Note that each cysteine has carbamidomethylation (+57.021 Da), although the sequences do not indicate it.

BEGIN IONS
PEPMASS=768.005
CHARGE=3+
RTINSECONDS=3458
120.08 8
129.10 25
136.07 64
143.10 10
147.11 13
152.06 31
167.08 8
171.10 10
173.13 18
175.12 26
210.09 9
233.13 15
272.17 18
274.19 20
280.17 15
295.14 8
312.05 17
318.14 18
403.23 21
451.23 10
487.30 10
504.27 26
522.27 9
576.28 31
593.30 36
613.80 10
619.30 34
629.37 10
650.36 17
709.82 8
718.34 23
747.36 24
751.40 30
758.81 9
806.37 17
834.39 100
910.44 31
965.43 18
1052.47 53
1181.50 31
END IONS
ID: GS(+79.97)PLNAAPYGIESMSQDTEVR
Probability: 99%
Modified residues: phosphorylation on S2
Formula: C93H149N26O38PS
Calculated mass: 2300.9984 Da
Share of listed intensity explained: 53%
Bonds covered: 11 of 20
Taxon: Homo sapiens
Precursor neutral mass: 2300.993 Da
Order not fixed by the main ion series: G1-A7, P8-I11
Peak assignments:
mz,ion
175.12,y1
274.19,y2
318.14,internal PYG
403.23,y3
451.23,b5-H3PO4
504.27,y4
522.27,b6-H3PO4
593.30,b7-H3PO4
619.30,y5
747.36,y6
806.37,y14(2+)
834.39,y7
910.44,b10-H3PO4
965.43,y8
1052.47,y9
1181.50,y10

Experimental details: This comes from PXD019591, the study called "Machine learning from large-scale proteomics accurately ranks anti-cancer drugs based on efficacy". Sample: Homo sapiens. Sample details: material: cancer cell line. The sample was digested using trypsin. Which instrument? Q Exactive Plus.